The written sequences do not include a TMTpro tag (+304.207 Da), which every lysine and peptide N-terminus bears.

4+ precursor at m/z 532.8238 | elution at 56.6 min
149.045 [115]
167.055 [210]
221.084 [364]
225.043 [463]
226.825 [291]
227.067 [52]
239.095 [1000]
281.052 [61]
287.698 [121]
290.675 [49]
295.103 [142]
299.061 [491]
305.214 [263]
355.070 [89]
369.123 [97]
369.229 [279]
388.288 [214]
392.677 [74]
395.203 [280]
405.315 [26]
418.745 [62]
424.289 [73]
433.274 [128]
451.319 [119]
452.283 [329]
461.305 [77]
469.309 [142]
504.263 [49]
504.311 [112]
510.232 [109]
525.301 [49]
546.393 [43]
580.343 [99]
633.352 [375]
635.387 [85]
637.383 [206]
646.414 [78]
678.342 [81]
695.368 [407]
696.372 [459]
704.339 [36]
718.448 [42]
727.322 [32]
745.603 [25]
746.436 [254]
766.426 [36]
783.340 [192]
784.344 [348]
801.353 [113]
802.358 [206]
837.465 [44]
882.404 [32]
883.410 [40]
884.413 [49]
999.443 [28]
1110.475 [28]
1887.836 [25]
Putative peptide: QAEILKAEGEK [very strong]
Modified residues: only the fixed ones
Chemical formula: C76[13C]21H165N17[15N]6O28
Mass error: -2.8 ppm
Explained intensity: 18%
Backbone bonds with an ion: 9 of 10
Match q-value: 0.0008
Residues the ladder does not order: G9-E10
Assigned peaks: 305.214 [tag ion], 433.274 [b1], 451.319 [y1], 504.311 [b2], 633.352 [b3], 635.387 [y6^2], 637.383 [y3], 646.414 [b6^2], 746.436 [b4], 766.426 [y4], 837.465 [y5]
Probably mixed in: FQDVGSFDYGR [z=3] - 395.203 [y3], 510.232 [y4], 580.343 [b2], 695.368 [b3], 801.353 [y7]

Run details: Digestion of the proteins employed trypsin. What were the spectra measured on? Orbitrap Fusion Lumos.